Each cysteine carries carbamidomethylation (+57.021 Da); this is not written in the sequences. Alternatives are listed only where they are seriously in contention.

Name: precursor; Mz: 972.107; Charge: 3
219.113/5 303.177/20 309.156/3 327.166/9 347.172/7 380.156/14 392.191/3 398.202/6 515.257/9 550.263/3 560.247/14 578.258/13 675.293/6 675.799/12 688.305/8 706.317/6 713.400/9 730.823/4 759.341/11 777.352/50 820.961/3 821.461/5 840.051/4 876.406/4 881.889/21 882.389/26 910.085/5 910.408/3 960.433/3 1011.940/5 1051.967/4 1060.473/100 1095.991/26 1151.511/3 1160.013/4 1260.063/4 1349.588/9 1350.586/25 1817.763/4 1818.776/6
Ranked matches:
1. QGPGGPTQAPPYPGMNRTDDMMVPDQR picked at isotope +1	favoured, 80%
2. Q(deam)GPGGPTQAPPYPGMNRTDDMMVPDQR	outside chance, 5%
From protein: AT-rich interactive domain-containing protein 1B (ARID1B, Q8NFD5)
Position in protein: 1549-1575
Protein's organism: Homo sapiens
Neutral mass: 2913.299 Da (M+1 peak)
Assignments, assuming the first:
- 1060.473: y18^2+
- 777.352: b9-17
- 882.389: y15^2+ isotope
- 1095.991: y19^2+
- 881.889: y15^2+
- 303.177: y2
- 380.156: b5-17
- 578.258: b7-17
- 515.257: y4
- 327.166: int. PTQ
- 398.202: int. PTQA
- 706.317: b8-17
- 910.085: y25^3+
- 1011.940: y17^2+
- 1160.013: y20^2+
- 876.406: y7
- 730.823: y12-17^2+
- 1051.967: y18-17^2+
- 1151.511: y20-17^2+
- 309.156: int. PGGP

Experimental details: Origin (species): Homo sapiens. Proteins were subjected to digestion with trypsin. Fragmentation was done with HCD.